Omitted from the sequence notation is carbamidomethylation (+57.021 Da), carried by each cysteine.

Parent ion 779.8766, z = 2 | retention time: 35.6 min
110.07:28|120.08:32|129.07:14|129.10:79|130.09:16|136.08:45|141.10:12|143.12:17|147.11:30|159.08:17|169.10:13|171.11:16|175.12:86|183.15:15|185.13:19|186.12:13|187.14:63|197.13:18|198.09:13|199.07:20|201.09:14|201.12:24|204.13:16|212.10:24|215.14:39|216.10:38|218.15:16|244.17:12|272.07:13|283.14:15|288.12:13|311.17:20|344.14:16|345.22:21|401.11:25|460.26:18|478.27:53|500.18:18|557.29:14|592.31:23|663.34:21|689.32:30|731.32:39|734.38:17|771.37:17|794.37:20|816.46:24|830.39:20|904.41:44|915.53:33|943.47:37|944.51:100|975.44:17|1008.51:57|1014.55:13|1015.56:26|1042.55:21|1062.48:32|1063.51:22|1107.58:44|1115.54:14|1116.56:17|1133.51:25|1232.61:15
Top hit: QCEVVLVGCGAPNR (0.90)
Mods: only the fixed ones | Chemical formula: C63H107N21O21S2 | Theoretical neutral mass: 1557.7392 Da | Mass error: -0.3 ppm | Matched intensity: 16% | From protein: Gfo/Idh/MocA-like oxidoreductase N-terminal domain-containing protein (PHATRDRAFT_44510, B7FUC9) | Measured neutral mass: 1557.739 Da
Annotated peaks: {"y1": 175.12, "b2-17": 272.07, "b3-17": 401.11, "b4-17": 500.18, "y7": 731.32, "p-17^2": 771.37, "y8": 830.39, "y9": 943.47, "y10": 1042.55}

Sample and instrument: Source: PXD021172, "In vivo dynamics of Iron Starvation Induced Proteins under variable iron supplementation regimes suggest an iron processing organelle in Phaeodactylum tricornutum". The biological source of the sample is Phaeodactylum tricornutum. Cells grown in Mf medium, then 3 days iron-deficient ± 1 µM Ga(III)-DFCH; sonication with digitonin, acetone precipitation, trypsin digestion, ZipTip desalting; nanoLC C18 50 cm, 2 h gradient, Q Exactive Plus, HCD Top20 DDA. Sample conditions: material: cells. Enzymatic digestion was performed using trypsin. What were the spectra measured on? Q Exactive Plus.